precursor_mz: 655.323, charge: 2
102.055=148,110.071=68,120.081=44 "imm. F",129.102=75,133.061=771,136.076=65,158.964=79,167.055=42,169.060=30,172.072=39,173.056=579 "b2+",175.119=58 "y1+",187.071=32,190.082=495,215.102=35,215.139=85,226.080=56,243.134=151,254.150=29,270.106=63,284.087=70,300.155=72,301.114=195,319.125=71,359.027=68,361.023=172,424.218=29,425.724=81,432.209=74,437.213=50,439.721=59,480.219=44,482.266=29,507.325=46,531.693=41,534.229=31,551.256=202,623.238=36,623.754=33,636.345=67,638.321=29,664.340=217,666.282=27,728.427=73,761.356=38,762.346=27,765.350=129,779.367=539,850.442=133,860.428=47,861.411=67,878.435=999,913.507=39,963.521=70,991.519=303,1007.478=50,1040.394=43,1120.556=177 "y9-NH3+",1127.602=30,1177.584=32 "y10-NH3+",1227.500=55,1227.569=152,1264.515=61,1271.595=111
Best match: DGMVFIAWQSR [low, 60%]

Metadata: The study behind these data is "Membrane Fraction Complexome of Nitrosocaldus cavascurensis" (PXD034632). organism=Candidatus Nitrosocaldus cavascurensis. Conditions of this sample: material: cell membrane fraction; medium: freshwater medium with 1 mM ammonium chloride and 1 mM pyruvate; setting: bioreactor batch culture at 68 °C, pH 7.0; extract: n-dodecyl-beta-D-maltoside solubilized membrane proteins, blue-native PAGE gel bands. Cleaved with trypsin. Analysis was carried out on Q Exactive HF. Multiply charged fragments may be listed at their singly charged m/z, since the data were charge-deconvoluted.